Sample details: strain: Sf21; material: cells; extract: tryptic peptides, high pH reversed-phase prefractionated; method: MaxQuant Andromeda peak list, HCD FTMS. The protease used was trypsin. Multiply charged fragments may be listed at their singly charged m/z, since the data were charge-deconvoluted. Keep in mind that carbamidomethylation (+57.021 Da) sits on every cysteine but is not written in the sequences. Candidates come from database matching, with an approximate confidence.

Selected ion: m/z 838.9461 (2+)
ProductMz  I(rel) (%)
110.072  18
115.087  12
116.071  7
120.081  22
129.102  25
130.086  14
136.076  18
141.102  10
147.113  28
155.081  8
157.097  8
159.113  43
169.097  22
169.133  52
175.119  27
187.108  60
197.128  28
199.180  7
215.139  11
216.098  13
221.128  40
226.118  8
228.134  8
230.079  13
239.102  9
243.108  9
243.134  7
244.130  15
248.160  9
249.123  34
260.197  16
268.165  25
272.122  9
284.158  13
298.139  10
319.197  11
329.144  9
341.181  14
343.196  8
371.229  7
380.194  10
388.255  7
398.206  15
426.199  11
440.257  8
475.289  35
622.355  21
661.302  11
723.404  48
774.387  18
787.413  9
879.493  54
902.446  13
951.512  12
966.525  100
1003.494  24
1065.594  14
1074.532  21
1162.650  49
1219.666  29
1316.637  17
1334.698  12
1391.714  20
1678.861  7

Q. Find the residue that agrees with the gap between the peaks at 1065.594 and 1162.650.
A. The step is 97.056; proline (P) has residue mass 97.053 and matches it.

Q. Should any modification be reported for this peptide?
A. Yes, the peptide bears deamidation on N5.

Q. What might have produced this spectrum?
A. VSVGN[+0.9840]GPVSGVTFSQLK 99%

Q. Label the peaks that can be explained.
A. 966.53 [y9]; 187.11 [b2]; 879.49 [y8]; 169.13 [internal PV-CO]; 1162.65 [y11]; 723.40 [y6]; 159.11 [a2]; 221.13 [internal TF-CO]; 475.29 [y4]; 249.12 [internal TF]; 1219.67 [y12]; 197.13 [internal PV]; 147.11 [y1]; 129.10 [y1-H2O]; 268.17 [b3-H2O]; 169.10 [b2-H2O]; 120.08 [imm F]; 622.36 [y5]; 1391.71 [y14]; 260.20 [y2]; 244.13 [internal SVG]; 130.09 [y1-NH3]; 341.18 [internal GPVS]; 1065.59 [y10]; 284.16 [internal PVS]; 230.08 [internal GN[+0.9840]G]; 216.10 [internal SQ]; 1334.70 [y13]; 272.12 [internal VGN[+0.9840]]; 329.14 [internal VGN[+0.9840]G]; 155.08 [internal GP]; 343.20 [b4]; 226.12 [internal SVG-H2O]; 157.10 [internal VG]; 388.26 [y3]; 371.23 [y3-NH3]

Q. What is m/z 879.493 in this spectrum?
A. m/z: 879.493 | Ion: y8 | Description: the last 8 residues (GVTFSQLK), charge 1+